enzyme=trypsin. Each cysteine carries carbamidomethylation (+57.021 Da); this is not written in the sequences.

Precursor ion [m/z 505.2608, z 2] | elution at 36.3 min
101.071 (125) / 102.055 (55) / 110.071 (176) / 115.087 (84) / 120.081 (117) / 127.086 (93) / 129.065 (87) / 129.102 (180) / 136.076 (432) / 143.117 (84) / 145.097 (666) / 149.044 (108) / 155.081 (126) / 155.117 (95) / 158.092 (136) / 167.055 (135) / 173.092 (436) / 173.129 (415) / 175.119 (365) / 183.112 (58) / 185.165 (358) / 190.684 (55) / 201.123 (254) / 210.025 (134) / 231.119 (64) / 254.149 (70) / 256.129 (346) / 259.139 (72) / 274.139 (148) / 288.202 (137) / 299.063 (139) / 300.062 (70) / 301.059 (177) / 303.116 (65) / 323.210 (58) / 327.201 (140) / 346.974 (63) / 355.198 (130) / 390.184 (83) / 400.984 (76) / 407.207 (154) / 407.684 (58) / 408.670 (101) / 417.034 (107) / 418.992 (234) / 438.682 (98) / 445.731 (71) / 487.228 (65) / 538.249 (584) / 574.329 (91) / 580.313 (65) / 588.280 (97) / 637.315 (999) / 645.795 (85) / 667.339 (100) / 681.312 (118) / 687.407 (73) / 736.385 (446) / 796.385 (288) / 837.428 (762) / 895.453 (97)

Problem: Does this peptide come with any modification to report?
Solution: No, there is none to report.

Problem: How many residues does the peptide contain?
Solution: It contains 9 residues.

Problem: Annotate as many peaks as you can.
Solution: 145.097 a2, 155.081 b2-H2O, 158.092 y1-NH3, 173.092 b2, 173.129 TV-CO internal, 175.119 y1, 183.112 TV-H2O internal, 201.123 TV internal, 256.129 b3-H2O, 259.139 y2-NH3, 274.139 b3, 355.198 b4-H2O, 390.184 y3-NH3, 407.207 y3, 445.731 y8-H2O²⁺, 538.249 y4, 637.315 y5, 736.385 y6, 837.428 y7

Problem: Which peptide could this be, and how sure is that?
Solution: TATVVMMTR (very strong, 99%)

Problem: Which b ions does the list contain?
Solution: b2 and b3.